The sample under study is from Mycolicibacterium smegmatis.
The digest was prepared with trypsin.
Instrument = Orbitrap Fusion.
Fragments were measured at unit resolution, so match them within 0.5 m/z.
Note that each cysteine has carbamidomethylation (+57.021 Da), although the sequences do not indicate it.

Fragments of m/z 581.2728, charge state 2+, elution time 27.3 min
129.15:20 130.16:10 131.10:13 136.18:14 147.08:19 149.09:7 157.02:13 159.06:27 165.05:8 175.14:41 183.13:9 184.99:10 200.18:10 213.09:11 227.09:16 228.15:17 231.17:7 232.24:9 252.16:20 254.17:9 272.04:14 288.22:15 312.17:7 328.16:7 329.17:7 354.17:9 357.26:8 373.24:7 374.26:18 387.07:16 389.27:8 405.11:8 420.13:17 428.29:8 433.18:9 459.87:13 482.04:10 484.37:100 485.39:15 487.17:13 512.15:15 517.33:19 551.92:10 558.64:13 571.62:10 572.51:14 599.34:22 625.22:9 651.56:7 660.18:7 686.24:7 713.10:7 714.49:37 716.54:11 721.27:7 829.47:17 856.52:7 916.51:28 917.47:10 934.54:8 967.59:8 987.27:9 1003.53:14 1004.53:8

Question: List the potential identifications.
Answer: ASSSDDDPVLR, very high

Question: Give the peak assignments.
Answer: 131.10 [a2+], 159.06 [b2+], 175.14 [y1+], 228.15 [b3-H2O+], 288.22 [y2+], 484.37 [y4+], 485.39 [y4+ iso1], 572.51 [p-H2O++], 599.34 [y5+], 660.18 [b7-H2O+], 714.49 [y6+], 829.47 [y7+], 916.51 [y8+], 917.47 [y8+ iso1], 1003.53 [y9+], 1004.53 [y9+ iso1]

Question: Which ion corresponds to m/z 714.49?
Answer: m/z 714.49 represents y6+, namely the last 6 residues (DDPVLR), charge 1+.

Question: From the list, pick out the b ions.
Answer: b2.

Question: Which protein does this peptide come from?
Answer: Cell division control protein Cdc48 (MSMEG_0858, A0QQS4), residues 445 to 455.

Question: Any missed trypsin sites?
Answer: There are none.